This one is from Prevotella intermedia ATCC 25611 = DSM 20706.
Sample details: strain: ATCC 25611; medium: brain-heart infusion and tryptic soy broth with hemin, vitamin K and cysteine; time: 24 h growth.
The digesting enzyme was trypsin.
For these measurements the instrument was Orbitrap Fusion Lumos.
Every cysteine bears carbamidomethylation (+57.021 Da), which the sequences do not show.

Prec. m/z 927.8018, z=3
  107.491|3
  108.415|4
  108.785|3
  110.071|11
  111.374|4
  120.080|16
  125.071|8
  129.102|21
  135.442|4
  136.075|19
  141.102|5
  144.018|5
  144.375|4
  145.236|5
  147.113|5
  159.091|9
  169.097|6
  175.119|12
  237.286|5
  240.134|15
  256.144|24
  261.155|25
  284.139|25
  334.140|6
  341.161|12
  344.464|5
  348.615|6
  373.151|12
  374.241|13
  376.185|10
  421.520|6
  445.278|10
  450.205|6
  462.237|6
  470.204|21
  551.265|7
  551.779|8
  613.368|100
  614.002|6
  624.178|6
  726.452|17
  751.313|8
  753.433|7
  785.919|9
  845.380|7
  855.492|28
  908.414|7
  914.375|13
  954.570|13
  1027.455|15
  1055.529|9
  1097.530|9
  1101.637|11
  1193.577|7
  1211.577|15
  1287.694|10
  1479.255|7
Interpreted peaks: 147.11 (y1), 261.16 (y3), 374.24 (y4), 445.28 (y5), 613.37 (y7), 726.45 (y8), 855.49 (y9), 954.57 (y10), 1101.64 (y11), 1287.69 (y13), 785.92 (y15²⁺), 751.31 (b6), 914.38 (b7), 1027.46 (b8), 1211.58 (b10), 129.10 (y1-H2O), 1193.58 (b10-H2O), 141.10 (int. AP-CO), 169.10 (int. AP), 240.13 (int. PAA), 256.14 (int. PW-CO), 284.14 (int. PW), 334.14 (int. GEF), 341.16 (int. PWG), 373.15 (int. WGE), 376.19 (int. EFV), 462.24 (int. GEKF), 470.20 (int. PWGE), 120.08 (immonium F), 136.08 (immonium Y), 159.09 (immonium W)
Sequence: EGEKFCYILAPWGEFVEIPAALGGK [very strong]
Modified residues: only the fixed ones
Formula: C131H193N29O36S
Calculated mass: 2780.3884 Da
Mass error: -1.7 ppm
Intensity explained: 76%
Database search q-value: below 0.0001
Residues whose order the peaks leave open: E1-C6, L9-A10, P11-W12, G13-E14, P19-A20